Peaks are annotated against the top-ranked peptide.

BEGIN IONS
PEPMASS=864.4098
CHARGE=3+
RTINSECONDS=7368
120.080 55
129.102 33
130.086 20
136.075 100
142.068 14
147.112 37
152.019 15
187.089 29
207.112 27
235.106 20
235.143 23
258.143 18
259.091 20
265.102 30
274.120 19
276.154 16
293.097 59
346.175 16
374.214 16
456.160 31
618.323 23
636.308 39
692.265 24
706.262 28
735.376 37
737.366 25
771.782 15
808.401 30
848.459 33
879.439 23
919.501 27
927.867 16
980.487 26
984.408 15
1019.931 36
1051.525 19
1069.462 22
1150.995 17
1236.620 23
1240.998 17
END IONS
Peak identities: F immonium = 120.08, Y immonium = 136.08, y(3) = 374.21, y(5) = 636.31, y(6) = 735.38, y(7) = 848.46, y(8) = 919.50
Candidates:
1. VPVWPDYADEEEELALVFDQAR (prob. 0.60)

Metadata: Organism(s): Mus musculus. Conditions of this sample: strain: C57BL/6J; material: quadriceps muscle; extract: multiplexed kinase inhibitor bead enrichment. Proteins were proteolysed with trypsin. Which instrument and fragmentation? Q Exactive HF and HCD.